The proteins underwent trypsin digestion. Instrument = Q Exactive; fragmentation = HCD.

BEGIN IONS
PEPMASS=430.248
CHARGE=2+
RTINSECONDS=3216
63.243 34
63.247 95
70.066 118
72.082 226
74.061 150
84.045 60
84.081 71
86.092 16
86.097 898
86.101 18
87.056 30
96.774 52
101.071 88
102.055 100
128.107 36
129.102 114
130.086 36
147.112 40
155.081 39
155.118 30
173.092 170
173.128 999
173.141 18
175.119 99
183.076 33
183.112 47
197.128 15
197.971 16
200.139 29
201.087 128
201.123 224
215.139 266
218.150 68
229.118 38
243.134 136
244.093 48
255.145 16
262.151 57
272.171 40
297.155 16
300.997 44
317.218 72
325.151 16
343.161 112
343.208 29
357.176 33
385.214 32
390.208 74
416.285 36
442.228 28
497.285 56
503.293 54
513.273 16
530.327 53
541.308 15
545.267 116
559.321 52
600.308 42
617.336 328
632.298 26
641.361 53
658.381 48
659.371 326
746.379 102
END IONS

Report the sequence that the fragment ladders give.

Neutral mass 858.481 Da (precursor m/z 430.248, 2+).

y series, C-terminal residue first, counted from water plus a proton (19.018):
y1 147.112: +128.094 = K
y2 218.150: +71.038 = A
y3 317.218: +99.068 = V
y4 416.285: +99.067 = V
y5 530.327: +114.042 = N
y6 659.371: +129.044 = E
Final y -> MH+: 200.12 = a gap (could be L/I + S, or T + V, in either order)

What the steps support is (200.12 Da)ENVVAK; they leave the rest open.

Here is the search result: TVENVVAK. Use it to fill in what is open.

200.12 = TV (calculated 200.116)
Peptide mass: 858.481 Da (calculated).

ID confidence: near certain
Peaks accounted for: immonium V at 72.082, a1 at 74.061, immonium E-H2O at 84.045, immonium K-NH3 at 84.081, immonium N at 87.056, immonium E at 102.055, y1-H2O at 129.102, y1-NH3 at 130.086, y1 at 147.112, a2 at 173.128, b2-H2O at 183.112, y2-H2O at 200.139, b2 at 201.123, y2 at 218.150, y3 at 317.218, internal VEN-H2O at 325.151, internal VEN at 343.161, y4 at 416.285, internal VENV at 442.228, y5 at 530.327, y6-H2O at 641.361, y6 at 659.371